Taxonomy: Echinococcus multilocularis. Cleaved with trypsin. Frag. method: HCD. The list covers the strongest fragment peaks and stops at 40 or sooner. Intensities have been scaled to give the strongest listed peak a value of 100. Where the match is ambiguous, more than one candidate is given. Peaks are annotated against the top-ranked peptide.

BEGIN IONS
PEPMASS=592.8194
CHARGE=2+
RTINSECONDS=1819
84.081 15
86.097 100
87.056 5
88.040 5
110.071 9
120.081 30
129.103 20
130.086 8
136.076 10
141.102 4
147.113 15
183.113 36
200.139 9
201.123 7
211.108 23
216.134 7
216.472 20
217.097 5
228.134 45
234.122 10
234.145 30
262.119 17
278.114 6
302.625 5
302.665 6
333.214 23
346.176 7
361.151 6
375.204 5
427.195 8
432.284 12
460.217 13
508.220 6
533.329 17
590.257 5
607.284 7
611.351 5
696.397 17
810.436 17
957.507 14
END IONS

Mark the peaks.
| m/z | ion |
|---|---|
| 147.113 | y1 +K |
| 234.145 | y2 +S |
| 333.214 | y3 +V |
| 432.284 | y4 +V |
| 533.329 | y5 +T |
| 696.397 | y6 +Y |
| 810.436 | y7 +N |
| 957.507 | y8 +F |
| 228.134 | b2 +LN |
| 375.204 | b3 +F |
| 129.103 | y1-18 |
| 130.086 | y1-17 |
| 216.134 | y2-18 |
| 211.108 | b2-17 |
| 200.139 | a2 |
| 183.113 | int(TV-18) |
| 201.123 | int(TV) |
| 234.122 | int(NF-28) |
| 262.119 | int(NF) |
| 278.114 | int(NY) |
| 84.081 | Imm-K-17 |
| 86.097 | Imm-L/I |
| 87.056 | Imm-N |
| 120.081 | Imm-F |
| 136.076 | Imm-Y |

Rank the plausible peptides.
LNFNYTVVSK
Est. probability: 99%

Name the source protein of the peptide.
glutamine--tRNA ligase (EmuJ_000248300, A0A087W1R7), residues 271 to 280.

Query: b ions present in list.
b2 and b3.